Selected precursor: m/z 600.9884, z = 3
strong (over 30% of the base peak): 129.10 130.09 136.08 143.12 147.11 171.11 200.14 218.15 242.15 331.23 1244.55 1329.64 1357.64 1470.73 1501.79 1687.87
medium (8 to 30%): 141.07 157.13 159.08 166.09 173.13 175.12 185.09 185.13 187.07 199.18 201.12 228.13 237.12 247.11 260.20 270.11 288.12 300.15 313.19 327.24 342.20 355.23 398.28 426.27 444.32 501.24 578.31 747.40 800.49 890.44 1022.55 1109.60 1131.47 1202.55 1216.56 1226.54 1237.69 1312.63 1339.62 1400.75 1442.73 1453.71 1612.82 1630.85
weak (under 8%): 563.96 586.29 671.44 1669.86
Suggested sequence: LGETYKDH(+57.02)ENIIIAK (55%) / LGETYKD(+57.02)HENIIIAK (15%)
The fragments leave the site open.
Neutral mass: 1799.943 Da
Interpreted peaks (best match):
- 129.10: y1-H2O
- 130.09: y1-NH3
- 136.08: immonium Y
- 143.12: a2
- 147.11: y1
- 157.13: int IA-CO
- 159.08: int GE-CO
- 171.11: b2
- 185.13: int IA
- 187.07: int GE
- 200.14: y2-H2O
- 201.12: y2-NH3
- 218.15: y2
- 228.13: int NI
- 270.11: int GET-H2O
- 288.12: int GET
- 300.15: b3
- 331.23: y3
- 444.32: y4
- 671.44: y6
- 800.49: y7
- 1109.60: y9
- 1216.56: a10
- 1226.54: b10-H2O
- 1237.69: y10
- 1244.55: b10
- 1329.64: a11
- 1339.62: b11-H2O
- 1357.64: b11
- 1400.75: y11
- 1442.73: a12
- 1453.71: b12-NH3
- 1470.73: b12
- 1501.79: y12
- 1630.85: y13
- 1669.86: y14-H2O
- 1687.87: y14

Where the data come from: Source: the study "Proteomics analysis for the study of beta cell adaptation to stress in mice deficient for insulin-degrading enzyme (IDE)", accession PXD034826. Material from Mus musculus was analysed. The sample: strain: NOD; material: pancreatic islets. The protease used was trypsin. Acquired on timsTOF. Processing: isotope clusters collapsed and converted to charge 1; other peaks left as measured.